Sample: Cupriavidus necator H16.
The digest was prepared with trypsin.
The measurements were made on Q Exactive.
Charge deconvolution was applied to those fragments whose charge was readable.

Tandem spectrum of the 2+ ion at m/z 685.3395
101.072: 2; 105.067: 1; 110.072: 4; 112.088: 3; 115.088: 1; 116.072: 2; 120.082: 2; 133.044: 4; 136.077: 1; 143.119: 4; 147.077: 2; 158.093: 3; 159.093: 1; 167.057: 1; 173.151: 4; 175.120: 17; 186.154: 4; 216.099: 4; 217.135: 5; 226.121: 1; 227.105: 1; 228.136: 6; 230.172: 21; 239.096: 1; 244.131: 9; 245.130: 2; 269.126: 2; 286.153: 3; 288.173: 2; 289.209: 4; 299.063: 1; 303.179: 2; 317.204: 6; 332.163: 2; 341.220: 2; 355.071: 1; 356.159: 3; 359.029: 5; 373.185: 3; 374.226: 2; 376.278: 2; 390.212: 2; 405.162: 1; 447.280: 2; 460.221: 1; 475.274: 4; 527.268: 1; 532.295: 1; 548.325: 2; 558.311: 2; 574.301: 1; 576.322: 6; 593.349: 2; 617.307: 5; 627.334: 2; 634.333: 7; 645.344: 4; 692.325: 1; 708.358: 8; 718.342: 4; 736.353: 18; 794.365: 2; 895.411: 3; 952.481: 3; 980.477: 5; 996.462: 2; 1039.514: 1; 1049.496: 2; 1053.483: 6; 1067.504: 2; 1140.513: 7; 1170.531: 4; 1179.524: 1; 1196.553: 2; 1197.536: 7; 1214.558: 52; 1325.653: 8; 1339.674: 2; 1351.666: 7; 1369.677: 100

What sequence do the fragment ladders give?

The precursor sits at m/z 685.3395 with charge 2+, so the neutral mass is 1368.664 Da.

y ions in order from the C-terminus, measured from water plus a proton (19.018):
y1 175.120: +156.102 = R
y2 303.179: +128.059 = Q
y3 390.212: +87.033 = S
y5 634.333: +244.121 = a gap consistent with F + P, or L/I + M
y6 794.365: +160.032 = C(+57.02)
y7 895.411: +101.046 = T
y8 996.462: +101.051 = T
y9 1053.483: +57.021 = G
Gap from the last y ion to MH+: 316.19 = S with the terminal +229.16

b ladder, read from the N-terminal end, beginning with a proton (1.007):
b1 317.204: +316.197 = S with the terminal +229.16
b2 374.226: +57.022 = G
b3 475.274: +101.048 = T
b4 576.322: +101.048 = T
b5 736.353: +160.031 = C(+57.02)
b7 980.477: +244.124 = a gap consistent with F + P, or L/I + M
b8 1067.504: +87.027 = S
MH+ minus water minus the last b ion: 284.16 = a gap consistent with Q + R

Sequence with mass gaps: (tmt)-SGTTC(cam)<244.124>SQR.

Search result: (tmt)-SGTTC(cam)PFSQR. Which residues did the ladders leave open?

PF weighs 244.121, for the gap of 244.124.
Calculated mass 1368.666 Da; observed 1368.664 Da.

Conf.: 99%
Fragment annotation: 175.120: y1, 303.179: y2, 390.212: y3, 634.333: y5, 794.365: y6, 895.411: y7, 996.462: y8, 1053.483: y9, 317.204: b1, 374.226: b2, 475.274: b3, 576.322: b4, 736.353: b5, 980.477: b7, 1067.504: b8, 158.093: y1-NH3, 286.153: y2-NH3, 373.185: y3-NH3, 617.307: y5-NH3, 558.311: b4-H2O, 718.342: b5-H2O, 1049.496: b8-H2O, 289.209: a1, 447.280: a3, 548.325: a4, 708.358: a5, 952.481: a7, 1039.514: a8, 1369.677: prec, 332.163: PFS internal, 405.162: C(cam)PF internal, 460.221: PFSQ internal, 101.072: Q immonium, 112.088: R-NH3 immonium, 120.082: F immonium, 133.044: C(cam) immonium, 230.172: cleaved tag